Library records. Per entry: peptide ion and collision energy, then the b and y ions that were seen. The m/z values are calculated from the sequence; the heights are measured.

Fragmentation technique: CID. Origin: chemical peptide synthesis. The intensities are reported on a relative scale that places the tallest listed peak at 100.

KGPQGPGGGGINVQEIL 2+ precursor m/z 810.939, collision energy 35
245.186 , 1 "y(2)"
340.180 , 2 "b(8)(2+)"
374.229 , 2 "y(3)"
397.201 , 1 "b(10)(2+)"
411.235 , 2 "b(4)"
453.743 , 2 "b(11)(2+)"
468.257 , 5 "b(5)"
502.287 , 4 "y(4)"
510.765 , 2 "b(12)(2+)"
560.299 , 4 "b(13)(2+)"
565.309 , 3 "b(6)"
601.356 , 5 "y(5)"
622.331 , 5 "b(7)"
624.328 , 10 "b(14)(2+)"
679.352 , 20 "b(8)"
688.849 , 32 "b(15)(2+)"
715.398 , 7 "y(6)"
736.374 , 27 "b(9)"
745.392 , 100 "b(16)(2+)"
793.395 , 23 "b(10)"
828.483 , 2 "y(7)"
885.504 , 3 "y(8)"
906.479 , 15 "b(11)"
942.525 , 4 "y(9)"
999.547 , 6 "y(10)"
1020.522 , 12 "b(12)"
1056.568 , 1 "y(11)"
1119.591 , 19 "b(13)"
1153.621 , 4 "y(12)"
1210.643 , 2 "y(13)"
1247.649 , 17 "b(14)"
1376.692 , 2 "b(15)"

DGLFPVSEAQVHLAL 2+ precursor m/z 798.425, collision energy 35
286.140 , 16 "b(3)"
433.208 , 17 "b(4)"
453.282 , 6 "y(4)"
530.261 , 1 "b(5)"
552.350 , 5 "y(5)"
582.325 , 33 "y(11)(2+)"
629.329 , 7 "b(6)"
640.817 , 3 "b(12)(2+)"
655.859 , 52 "y(12)(2+)"
680.409 , 9 "y(6)"
697.359 , 10 "b(13)(2+)"
712.401 , 4 "y(13)(2+)"
716.361 , 5 "b(7)"
732.878 , 54 "b(14)(2+)"
740.912 , 3 "y(14)(2+)"
751.446 , 9 "y(7)"
845.404 , 4 "b(8)"
880.489 , 7 "y(8)"
916.441 , 7 "b(9)"
967.521 , 19 "y(9)"
1044.500 , 3 "b(10)"
1066.589 , 5 "y(10)"
1143.568 , 9 "b(11)"
1163.642 , 100 "y(11)"
1280.627 , 2 "b(12)"
1310.710 , 6 "y(12)"

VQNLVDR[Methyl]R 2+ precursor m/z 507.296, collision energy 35
175.119 , 12 "y(1)"
228.134 , 19 "b(2)"
336.711 , 3 "y(5)(2+)"
342.177 , 16 "b(3)"
345.236 , 100 "y(2)"
393.733 , 10 "y(6)(2+)"
420.240 , 3 "b(7)(2+)"
455.261 , 19 "b(4)"
457.762 , 4 "y(7)(2+)"
460.263 , 4 "y(3)"
554.330 , 10 "b(5)"
559.331 , 3 "y(4)"
669.357 , 37 "b(6)"
672.415 , 1 "y(5)"
786.458 , 3 "y(6)"
839.473 , 12 "b(7)"

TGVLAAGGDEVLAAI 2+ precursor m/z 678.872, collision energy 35
203.139 , 13 "y(2)"
274.176 , 13 "y(3)"
387.260 , 13 "y(4)"
442.266 , 7 "b(5)"
513.303 , 20 "b(6)"
615.371 , 20 "y(6)"
844.441 , 13 "y(9)"
915.478 , 13 "y(10)"
970.484 , 33 "b(11)"
986.515 , 7 "y(11)"
1083.568 , 53 "b(12)"
1154.605 , 100 "b(13)"
1225.642 , 33 "b(14)"

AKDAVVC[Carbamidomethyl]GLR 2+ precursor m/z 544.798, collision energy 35
175.119 , 3 "y(1)"
200.139 , 14 "b(2)"
288.203 , 1 "y(2)"
315.166 , 14 "b(3)"
345.224 , 7 "y(3)"
386.203 , 8 "b(4)"
457.742 , 3 "b(9)(2+)"
485.272 , 26 "b(5)"
505.255 , 26 "y(4)"
509.279 , 15 "y(9)(2+)"
584.340 , 12 "b(6)"
604.324 , 65 "y(5)"
703.392 , 32 "y(6)"
744.371 , 6 "b(7)"
774.429 , 33 "y(7)"
801.392 , 2 "b(8)"
889.456 , 100 "y(8)"
914.476 , 7 "b(9)"

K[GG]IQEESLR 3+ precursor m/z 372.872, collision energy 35
175.119 , 45 "y(1)"
178.618 , 7 "b(2)(2+)"
188.121 , 5 "y(3)(2+)"
242.648 , 54 "b(3)(2+)"
252.642 , 7 "y(4)(2+)"
288.203 , 26 "y(2)"
307.169 , 38 "b(4)(2+)"
317.164 , 16 "y(5)(2+)"
356.229 , 100 "b(2)"
375.235 , 5 "y(3)"
381.193 , 15 "y(6)(2+)"
415.206 , 18 "b(6)(2+)"
437.735 , 22 "y(7)(2+)"
471.748 , 8 "b(7)(2+)"
484.288 , 41 "b(3)"
504.278 , 51 "y(4)"
613.330 , 18 "b(4)"
633.320 , 56 "y(5)"
742.373 , 2 "b(5)"
761.379 , 3 "y(6)"

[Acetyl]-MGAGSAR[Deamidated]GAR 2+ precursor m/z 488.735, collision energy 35
175.119 , 18 "y(1)"
231.080 , 36 "b(2)"
246.156 , 20 "y(2)"
302.117 , 61 "b(3)"
303.178 , 91 "y(3)"
338.180 , 2 "y(7)(2+)"
359.138 , 30 "b(4)"
373.699 , 15 "y(8)(2+)"
402.210 , 97 "y(9)(2+)"
446.170 , 31 "b(5)"
460.263 , 39 "y(4)"
517.208 , 33 "b(6)"
531.300 , 28 "y(5)"
618.332 , 27 "y(6)"
674.293 , 17 "b(7)"
675.353 , 100 "y(7)"
731.314 , 18 "b(8)"
746.390 , 4 "y(8)"
802.351 , 28 "b(9)"
803.412 , 25 "y(9)"

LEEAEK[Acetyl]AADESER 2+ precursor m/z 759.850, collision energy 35
243.134 , 7 "b(2)"
304.162 , 5 "y(2)"
353.654 , 3 "y(6)(2+)"
371.685 , 4 "b(6)(2+)"
372.177 , 8 "b(3)"
391.194 , 20 "y(3)"
443.214 , 8 "b(4)"
474.225 , 2 "y(8)(2+)"
500.235 , 2 "b(9)(2+)"
520.236 , 25 "y(4)"
538.746 , 2 "y(9)(2+)"
572.256 , 11 "b(5)"
574.265 , 1 "y(10)(2+)"
635.263 , 63 "y(5)"
638.786 , 17 "y(11)(2+)"
672.794 , 3 "b(12)(2+)"
703.307 , 3 "y(12)(2+)"
706.300 , 88 "y(6)"
742.362 , 39 "b(6)"
777.337 , 100 "y(7)"
813.399 , 33 "b(7)"
884.436 , 33 "b(8)"
947.443 , 55 "y(8)"
999.463 , 18 "b(9)"
1076.485 , 32 "y(9)"
1128.505 , 16 "b(10)"
1147.523 , 26 "y(10)"
1215.538 , 6 "b(11)"
1276.565 , 17 "y(11)"
1344.580 , 5 "b(12)"

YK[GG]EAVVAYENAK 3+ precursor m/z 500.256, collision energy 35
218.150 , 1 "y(2)"
312.653 , 16 "y(5)(2+)"
332.193 , 7 "y(3)"
348.172 , 57 "y(6)(2+)"
353.182 , 14 "b(5)(2+)"
397.706 , 55 "y(7)(2+)"
402.716 , 59 "b(6)(2+)"
406.208 , 2 "b(2)"
438.235 , 100 "b(7)(2+)"
447.240 , 3 "y(8)(2+)"
461.235 , 26 "y(4)"
482.759 , 11 "y(9)(2+)"
519.766 , 9 "b(8)(2+)"
584.288 , 6 "b(9)(2+)"
606.288 , 5 "b(4)"
624.299 , 96 "y(5)"
641.309 , 3 "b(10)(2+)"
668.349 , 1 "y(11)(2+)"
676.828 , 6 "b(11)(2+)"
695.336 , 67 "y(6)"
705.357 , 67 "b(5)"
794.404 , 11 "y(7)"
804.425 , 29 "b(6)"
875.462 , 8 "b(7)"

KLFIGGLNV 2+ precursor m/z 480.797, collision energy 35
232.129 , 34 "y(2)"
242.186 , 10 "b(2)"
345.213 , 5 "y(3)"
365.237 , 5 "b(7)(2+)"
389.255 , 40 "b(3)"
402.235 , 10 "y(4)"
422.258 , 32 "b(8)(2+)"
459.256 , 85 "y(5)"
502.339 , 100 "b(4)"
559.360 , 14 "b(5)"
572.340 , 44 "y(6)"
616.382 , 10 "b(6)"
719.409 , 15 "y(7)"
729.466 , 71 "b(7)"
843.509 , 66 "b(8)"